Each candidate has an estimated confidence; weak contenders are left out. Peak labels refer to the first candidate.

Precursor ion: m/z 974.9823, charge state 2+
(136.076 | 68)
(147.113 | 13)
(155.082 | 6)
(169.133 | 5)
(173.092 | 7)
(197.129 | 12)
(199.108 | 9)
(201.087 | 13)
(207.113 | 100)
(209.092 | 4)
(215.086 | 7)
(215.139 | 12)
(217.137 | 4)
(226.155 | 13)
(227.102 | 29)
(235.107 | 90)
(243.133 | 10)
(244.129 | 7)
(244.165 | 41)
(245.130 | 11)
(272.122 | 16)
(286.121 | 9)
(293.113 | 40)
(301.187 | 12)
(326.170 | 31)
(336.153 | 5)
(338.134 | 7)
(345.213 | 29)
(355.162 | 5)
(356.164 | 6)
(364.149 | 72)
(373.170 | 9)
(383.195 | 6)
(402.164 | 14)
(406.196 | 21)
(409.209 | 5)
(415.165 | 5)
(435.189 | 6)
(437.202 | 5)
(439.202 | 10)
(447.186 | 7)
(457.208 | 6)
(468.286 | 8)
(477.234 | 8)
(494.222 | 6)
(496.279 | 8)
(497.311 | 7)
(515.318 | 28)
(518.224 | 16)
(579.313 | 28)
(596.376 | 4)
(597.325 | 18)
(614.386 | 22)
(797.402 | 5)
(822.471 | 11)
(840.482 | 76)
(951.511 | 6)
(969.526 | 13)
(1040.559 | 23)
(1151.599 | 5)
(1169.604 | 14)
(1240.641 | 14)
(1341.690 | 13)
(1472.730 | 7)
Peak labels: y1 at 147.11 | y2 at 244.17 | y3 at 345.21 | y5 at 515.32 | y6 at 614.39 | y8 at 840.48 | y9 at 969.53 | y10 at 1040.56 | y11 at 1169.60 | y12 at 1240.64 | y13 at 1341.69 | y14 at 1472.73 | b2 at 235.11 | b3 at 364.15 | b4 at 477.23 | y2-H2O at 226.16 | y5-H2O at 497.31 | y6-H2O at 596.38 | y8-H2O at 822.47 | y9-H2O at 951.51 | y11-H2O at 1151.60 | a2 at 207.11 | a3 at 336.15 | int TA-H2O at 155.08 | int TA at 173.09 | int LT-H2O at 197.13 | int TP at 199.11 | int AE at 201.09 | int EP-H2O at 209.09 | int LT at 215.14 | int IM-CO at 217.14 | int EP at 227.10 | int EI at 243.13 | int IM at 245.13 | int AEA at 272.12 | int YE at 293.11 | int PEV at 326.17 | int TAEA at 373.17 | int PEVG at 383.20 | int YEI at 406.20 | int PEVGL at 496.28 | int PEVGLT at 597.33 | Y immonium at 136.08
Putative peptide: AYEIMTAEAEPEVGLTPK (99%)
PTMs: none | Monoisotopic mass: 1947.9499 Da | Share of listed intensity explained: 84% | Protein match: Poly(3-hydroxyalkanoate) polymerase subunit PhaC (phaC, A0A0B6AHH5) | Species: Priestia megaterium | Observed mass: 1947.950 Da | Order taken from the database: A1-Y2, P11-E12, G14-L15

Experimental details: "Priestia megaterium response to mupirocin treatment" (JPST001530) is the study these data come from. The sample was prepared from Priestia megaterium NBRC 15308 = ATCC 14581. Recorded for this sample: strain: NBRC 15308 (ATCC 14581). Digestion protease: trypsin. Analysis was carried out on Q Exactive.